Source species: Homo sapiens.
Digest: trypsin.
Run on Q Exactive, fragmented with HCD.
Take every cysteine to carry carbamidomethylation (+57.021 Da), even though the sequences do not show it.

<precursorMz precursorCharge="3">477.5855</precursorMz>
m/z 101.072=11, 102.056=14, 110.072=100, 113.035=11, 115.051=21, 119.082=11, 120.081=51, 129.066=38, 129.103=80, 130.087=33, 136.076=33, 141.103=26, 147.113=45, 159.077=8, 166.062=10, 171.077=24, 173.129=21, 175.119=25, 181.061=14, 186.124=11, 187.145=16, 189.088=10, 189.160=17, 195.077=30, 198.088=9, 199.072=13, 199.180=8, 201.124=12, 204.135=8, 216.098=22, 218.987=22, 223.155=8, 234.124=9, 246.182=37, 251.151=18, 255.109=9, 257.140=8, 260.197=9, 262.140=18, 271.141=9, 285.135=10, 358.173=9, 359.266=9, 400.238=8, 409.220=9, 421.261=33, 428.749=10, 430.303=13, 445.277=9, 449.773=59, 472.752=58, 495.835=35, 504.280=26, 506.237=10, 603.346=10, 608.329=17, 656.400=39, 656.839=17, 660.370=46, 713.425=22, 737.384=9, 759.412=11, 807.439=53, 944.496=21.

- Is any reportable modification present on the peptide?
  Yes. Modification list: a diglycine remnant of ubiquitin on K10.

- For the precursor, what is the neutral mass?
  A neutral mass of 1429.735 Da follows from (m/z − 1.00728) × 3.

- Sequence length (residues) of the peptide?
  12 residues long.

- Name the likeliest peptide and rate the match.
  TNGTIHFGVK[GG]DK
Estimated probability: 99%

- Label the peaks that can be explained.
  110.072 (H immonium), 129.103 (y1-18), 472.752 (y7(2+)), 807.439 (y6), 120.081 (F immonium), 660.370 (y5), 147.113 (y1), 130.087 (y1-17), 504.280 (y3), 216.098 (b2), 944.496 (y7), 262.140 (y2), 656.839 (y11-17(2+)), 608.329 (y10(2+)), 199.072 (b2-17), 603.346 (y4), 409.220 (internal-GTIH), 198.088 (b2-18), 255.109 (b3-18)